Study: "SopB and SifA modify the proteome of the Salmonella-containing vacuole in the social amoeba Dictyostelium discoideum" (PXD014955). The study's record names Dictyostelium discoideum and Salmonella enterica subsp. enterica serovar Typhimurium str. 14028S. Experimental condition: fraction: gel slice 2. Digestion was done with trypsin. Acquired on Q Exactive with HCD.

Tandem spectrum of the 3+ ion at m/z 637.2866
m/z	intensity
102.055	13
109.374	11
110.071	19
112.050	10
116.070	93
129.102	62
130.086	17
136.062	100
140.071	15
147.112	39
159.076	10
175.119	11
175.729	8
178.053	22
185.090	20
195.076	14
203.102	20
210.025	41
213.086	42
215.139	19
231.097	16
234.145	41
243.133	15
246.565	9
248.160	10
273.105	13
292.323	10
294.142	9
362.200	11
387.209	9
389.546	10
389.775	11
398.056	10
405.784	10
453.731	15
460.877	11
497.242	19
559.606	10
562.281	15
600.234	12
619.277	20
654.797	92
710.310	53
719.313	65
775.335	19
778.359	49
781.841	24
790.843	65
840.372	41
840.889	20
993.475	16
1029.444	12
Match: ETVE[+14.0157]EAEDSKSEAEQSK
Confidence: medium, 80%
Competing matches: ETVEE[+14.0157]AEDSKSEAEQSK - very low, 10%
Too few site-determining ions to place the modification firmly.
Protein: Myosin-2 heavy chain (mhcA, P08799); Location: 1909-1925
Assignments, taking the likeliest candidate:
m/z 102.06: a1
m/z 129.10: y1-H2O
m/z 130.09: y1-NH3
m/z 147.11: y1
m/z 203.10: a2
m/z 213.09: b2-H2O
m/z 215.14: int. VE[+14.0157]-CO
m/z 231.10: b2
m/z 234.15: y2
m/z 243.13: int. VE[+14.0157]
m/z 273.11: int. E[+14.0157]E
m/z 362.20: y3
m/z 453.73: y8++
m/z 497.24: y9++
m/z 562.28: y5
m/z 619.28: y11++
m/z 654.80: y12++
m/z 710.31: b13++
m/z 719.31: y13++
m/z 778.36: y7
m/z 781.84: y14-H2O++
m/z 790.84: y14++
m/z 840.37: y15++
m/z 993.48: y9